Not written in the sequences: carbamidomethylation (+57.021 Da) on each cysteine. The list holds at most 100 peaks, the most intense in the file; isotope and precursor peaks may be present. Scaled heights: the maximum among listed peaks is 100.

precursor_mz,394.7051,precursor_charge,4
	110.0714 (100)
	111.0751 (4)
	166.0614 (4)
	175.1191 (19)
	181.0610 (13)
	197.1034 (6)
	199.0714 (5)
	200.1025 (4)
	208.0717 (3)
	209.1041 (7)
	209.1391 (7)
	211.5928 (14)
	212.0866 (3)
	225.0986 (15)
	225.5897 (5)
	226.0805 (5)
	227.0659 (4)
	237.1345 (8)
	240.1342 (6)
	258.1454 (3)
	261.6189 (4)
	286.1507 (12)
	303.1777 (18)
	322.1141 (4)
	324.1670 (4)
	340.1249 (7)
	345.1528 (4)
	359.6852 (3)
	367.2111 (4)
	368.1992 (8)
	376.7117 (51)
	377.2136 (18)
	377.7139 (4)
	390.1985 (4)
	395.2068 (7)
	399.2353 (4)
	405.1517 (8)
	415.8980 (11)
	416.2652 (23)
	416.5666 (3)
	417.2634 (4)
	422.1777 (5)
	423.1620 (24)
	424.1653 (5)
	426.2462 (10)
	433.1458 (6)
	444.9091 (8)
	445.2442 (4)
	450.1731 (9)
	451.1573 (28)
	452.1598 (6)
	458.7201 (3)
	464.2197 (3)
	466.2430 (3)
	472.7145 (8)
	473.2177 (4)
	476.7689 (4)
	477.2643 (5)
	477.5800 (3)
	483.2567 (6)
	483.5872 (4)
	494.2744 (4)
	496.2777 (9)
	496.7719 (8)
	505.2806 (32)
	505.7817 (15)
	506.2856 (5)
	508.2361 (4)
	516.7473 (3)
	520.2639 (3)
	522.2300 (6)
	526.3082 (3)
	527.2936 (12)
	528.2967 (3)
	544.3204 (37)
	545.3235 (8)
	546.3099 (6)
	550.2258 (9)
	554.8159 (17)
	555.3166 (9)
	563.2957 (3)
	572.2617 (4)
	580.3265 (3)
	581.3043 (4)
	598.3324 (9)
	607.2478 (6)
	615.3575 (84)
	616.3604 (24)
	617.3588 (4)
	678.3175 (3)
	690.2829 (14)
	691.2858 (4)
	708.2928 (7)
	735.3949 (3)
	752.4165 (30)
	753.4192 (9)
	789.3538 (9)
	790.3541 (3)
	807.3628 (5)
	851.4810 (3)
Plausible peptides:
1. QDSHVGTVHAQLQR | almost certain
Elemental formula: C65H106N24O22
Monoisotopic mass: 1574.7914 Da
Error: -0.0 ppm
Intensity explained: 81%
Bond coverage: 13 of 13
Neutral mass: 1574.791 Da
Assigned peaks: [(175.1191, "y1 +R"), (303.1777, "y2 +Q"), (416.2652, "y3 +L"), (544.3204, "y4 +Q"), (615.3575, "y5 +A"), (752.4165, "y6 +H"), (376.7117, "y6^2"), (851.4810, "y7 +V"), (426.2462, "y7^2"), (476.7689, "y8^2 +T"), (505.2806, "y9^2 +G"), (554.8159, "y10^2 +V"), (415.8980, "y11^3 +H"), (444.9091, "y12^3 +S"), (483.2567, "y13^3 +D"), (516.7473, "b10^2"), (286.1507, "y2-NH3"), (399.2353, "y3-NH3"), (526.3082, "y4-H2O"), (527.2936, "y4-NH3"), (598.3324, "y5-NH3"), (735.3949, "y6-NH3"), (368.1992, "y6-NH3^2"), (496.2777, "y9-H2O^2"), (496.7719, "y9-NH3^2"), (226.0805, "b2-H2O"), (227.0659, "b2-NH3"), (450.1731, "b4-H2O"), (451.1573, "b4-NH3"), (225.5897, "b4-H2O^2"), (550.2258, "b5-NH3"), (607.2478, "b6-NH3"), (708.2928, "b7-NH3"), (807.3628, "b8-NH3"), (472.7145, "b9-NH3^2"), (508.2361, "b10-NH3^2"), (572.2617, "b11-NH3^2"), (390.1985, "prec-H2O^4"), (197.1034, "SH-CO internal"), (200.1025, "AQ internal"), (209.1041, "HA internal"), (209.1391, "HV-CO internal"), (225.0986, "SH internal"), (237.1345, "HV internal"), (240.1342, "VGT-H2O internal"), (258.1454, "VGT internal"), (322.1141, "DSH-H2O internal"), (324.1670, "SHV internal"), (340.1249, "DSH internal"), (395.2068, "HVGT internal"), (110.0714, "immonium H"), (111.0751, "immonium H 13C"), (377.2136, "y6^2 13C"), (377.7139, "y6^2 13C2"), (445.2442, "y12^3 13C"), (452.1598, "b4-NH3 13C"), (473.2177, "b9-NH3^2 13C"), (483.5872, "y13^3 13C"), (505.7817, "y9^2 13C"), (506.2856, "y9^2 13C2"), (528.2967, "y4-NH3 13C"), (545.3235, "y4 13C"), (555.3166, "y10^2 13C"), (616.3604, "y5 13C"), (617.3588, "y5 13C2"), (753.4192, "y6 13C")]

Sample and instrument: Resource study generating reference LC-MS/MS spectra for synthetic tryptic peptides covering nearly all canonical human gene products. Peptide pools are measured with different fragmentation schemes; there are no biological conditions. Conditions of this sample: run type: standard. These are HCD spectra. The sample consists of synthetic peptides.